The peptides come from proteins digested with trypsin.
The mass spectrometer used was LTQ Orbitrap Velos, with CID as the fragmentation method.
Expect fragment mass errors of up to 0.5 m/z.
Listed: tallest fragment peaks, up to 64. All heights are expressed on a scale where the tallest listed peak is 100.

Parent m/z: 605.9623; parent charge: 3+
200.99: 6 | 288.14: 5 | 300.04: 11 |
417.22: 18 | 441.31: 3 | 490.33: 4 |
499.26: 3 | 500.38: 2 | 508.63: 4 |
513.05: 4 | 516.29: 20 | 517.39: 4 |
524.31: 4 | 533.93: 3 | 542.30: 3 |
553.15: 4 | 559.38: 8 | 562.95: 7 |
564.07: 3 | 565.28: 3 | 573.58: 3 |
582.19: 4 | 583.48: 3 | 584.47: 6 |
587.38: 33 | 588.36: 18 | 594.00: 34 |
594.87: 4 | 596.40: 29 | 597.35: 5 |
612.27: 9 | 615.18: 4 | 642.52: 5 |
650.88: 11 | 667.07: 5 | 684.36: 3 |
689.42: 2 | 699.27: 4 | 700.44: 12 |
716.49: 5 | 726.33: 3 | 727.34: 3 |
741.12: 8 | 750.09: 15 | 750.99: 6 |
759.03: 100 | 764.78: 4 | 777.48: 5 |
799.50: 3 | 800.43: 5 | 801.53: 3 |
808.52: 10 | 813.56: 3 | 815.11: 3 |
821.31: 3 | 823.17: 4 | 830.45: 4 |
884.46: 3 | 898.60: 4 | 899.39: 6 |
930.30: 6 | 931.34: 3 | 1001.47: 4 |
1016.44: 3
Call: AEVPSGASTGENEAVELR, 99%
Modifications: none | Calculated mass: 1814.8646 Da | Precursor mass error: +0.2 ppm | Explained intensity: 62% | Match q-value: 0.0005 | Neutral mass: 1814.865 Da | Order not fixed by the main ion series: A1-E2, P4-A7, G10-E11, L17-R18
Peak identities: 288.14 -> y2+ +LR; 417.22 -> y3+ +E; 516.29 -> y4+ +V; 587.38 -> y5+ +A; 716.49 -> y6+ +E; 830.45 -> y7+ +N; 1016.44 -> y9+ +GE; 559.38 -> y10++ +T; 759.03 -> y15++; 808.52 -> y16++ +V; 200.99 -> b2+ +AE; 300.04 -> b3+ +V; 612.27 -> b7+; 699.27 -> b8+ +S; 800.43 -> b9+ +T; 650.88 -> b14++; 700.44 -> b15++ +V; 764.78 -> b16++ +E; 499.26 -> y4-NH3+; 594.00 -> y11-H2O++; 750.09 -> y15-H2O++; 517.39 -> y4+ isotope; 801.53 -> b9+ isotope